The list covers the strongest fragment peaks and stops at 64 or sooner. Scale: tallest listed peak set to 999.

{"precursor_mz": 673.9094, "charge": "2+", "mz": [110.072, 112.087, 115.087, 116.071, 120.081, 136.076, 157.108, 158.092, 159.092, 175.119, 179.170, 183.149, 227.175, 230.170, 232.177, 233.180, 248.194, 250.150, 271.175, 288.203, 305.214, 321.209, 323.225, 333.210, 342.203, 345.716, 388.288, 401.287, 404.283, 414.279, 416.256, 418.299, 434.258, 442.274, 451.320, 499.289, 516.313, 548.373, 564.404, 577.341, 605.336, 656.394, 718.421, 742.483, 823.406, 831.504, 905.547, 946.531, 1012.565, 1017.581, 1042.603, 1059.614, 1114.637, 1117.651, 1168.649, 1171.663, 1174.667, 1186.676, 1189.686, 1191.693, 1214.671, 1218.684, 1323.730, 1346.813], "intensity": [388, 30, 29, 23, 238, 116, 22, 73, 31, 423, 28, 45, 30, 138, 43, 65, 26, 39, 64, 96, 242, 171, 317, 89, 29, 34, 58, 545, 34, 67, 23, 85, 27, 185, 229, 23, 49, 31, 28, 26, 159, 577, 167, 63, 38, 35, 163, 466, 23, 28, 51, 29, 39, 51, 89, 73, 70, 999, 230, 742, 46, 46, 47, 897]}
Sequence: [TMTpro]-HYILDLLR
Confidence: 0.99
Molecular formula: C57[13C]7H104N14[15N]2O15
Theoretical neutral mass: 1345.8043 Da
Intensity explained: 47%
Backbone bonds with an ion: 7 of 7
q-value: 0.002
Taxon: Python bivittatus
Observed mass: 1345.804 Da
Fragment matches: immonium H (110.072), immonium R-17 (112.087), immonium Y (136.076), y1-18 (157.108), y1-17 (158.092), y1 (175.119), y4-17^2 (250.150), y2-17 (271.175), y2 (288.203), intact tag (305.214), internal-ILD (342.203), y3 (401.287), a1 (414.279), b4^2 (416.256), b1 (442.274), y4-17 (499.289), y4 (516.313), a2 (577.341), b2 (605.336), b3 (718.421), y6 (742.483), b4 (831.504), y7 (905.547), b5 (946.531), b6 (1059.614), prec (1346.813)

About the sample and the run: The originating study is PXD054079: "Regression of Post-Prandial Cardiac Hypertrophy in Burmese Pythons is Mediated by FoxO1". Sample source (organism): Python bivittatus. The sample: material: heart ventricle tissue; mixed: pooled feeding timepoints (TMT multiplex). Protein cleavage by trypsin. Spectrometer: Q Exactive HF-X. Charge deconvolution was applied to those fragments whose charge was readable.